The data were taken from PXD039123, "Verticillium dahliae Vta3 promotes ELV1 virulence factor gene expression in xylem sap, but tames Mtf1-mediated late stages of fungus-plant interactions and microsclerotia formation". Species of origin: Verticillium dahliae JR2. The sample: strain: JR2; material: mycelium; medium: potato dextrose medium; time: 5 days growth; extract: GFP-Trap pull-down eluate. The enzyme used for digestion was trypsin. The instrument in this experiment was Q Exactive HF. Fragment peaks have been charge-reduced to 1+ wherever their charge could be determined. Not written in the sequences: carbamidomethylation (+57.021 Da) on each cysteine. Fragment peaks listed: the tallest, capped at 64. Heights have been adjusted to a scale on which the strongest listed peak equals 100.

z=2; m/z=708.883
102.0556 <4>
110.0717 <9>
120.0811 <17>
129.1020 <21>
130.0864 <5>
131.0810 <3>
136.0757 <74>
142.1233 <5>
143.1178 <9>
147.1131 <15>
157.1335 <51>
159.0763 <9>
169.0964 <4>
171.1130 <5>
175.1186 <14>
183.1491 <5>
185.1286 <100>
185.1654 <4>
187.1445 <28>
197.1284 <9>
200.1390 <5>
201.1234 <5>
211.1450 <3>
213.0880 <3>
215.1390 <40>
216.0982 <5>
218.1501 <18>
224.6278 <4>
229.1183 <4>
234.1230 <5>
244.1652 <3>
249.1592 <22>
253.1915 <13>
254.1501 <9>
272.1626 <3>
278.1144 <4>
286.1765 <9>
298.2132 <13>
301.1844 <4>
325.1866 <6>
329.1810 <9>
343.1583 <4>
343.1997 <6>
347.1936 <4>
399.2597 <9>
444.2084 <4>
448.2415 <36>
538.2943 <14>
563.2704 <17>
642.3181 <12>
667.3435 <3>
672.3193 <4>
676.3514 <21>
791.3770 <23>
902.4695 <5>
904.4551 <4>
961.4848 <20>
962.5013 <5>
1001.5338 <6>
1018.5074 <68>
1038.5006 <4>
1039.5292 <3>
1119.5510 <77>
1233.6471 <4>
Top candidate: LAITGGLDLDTEAK
Confidence in the match: near certain, 99%
Alternative assignments: nothing close
Modified residues: none
Explained intensity: 71%
Cleavages seen: 12 of 13
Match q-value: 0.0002
Neutral mass: 1415.751 Da
Residues whose order the peaks leave open: L1-A2
Marked peaks:
ion	m/z
E immonium	102.0556
y1-H2O	129.1020
y1-NH3	130.0864
int(TG-CO)	131.0810
int(GL-CO)	143.1178
y1	147.1131
a2	157.1335
int(TG)	159.0763
int(GL)	171.1130
b2	185.1286
int(IT-CO)	187.1445
int(IT-H2O)	197.1284
y2-H2O	200.1390
y2-NH3	201.1234
int(IT)	215.1390
int(TGG)	216.0982
y2	218.1501
int(LD)	229.1183
int(ITG-H2O)	254.1501
int(ITG)	272.1626
int(AIT)	286.1765
b3	298.2132
y3-H2O	329.1810
int(AITG)	343.1997
y3	347.1936
b4	399.2597
y4	448.2415
y5	563.2704
y6	676.3514
y7	791.3770
y8	904.4551
y9	961.4848
y10	1018.5074
y11	1119.5510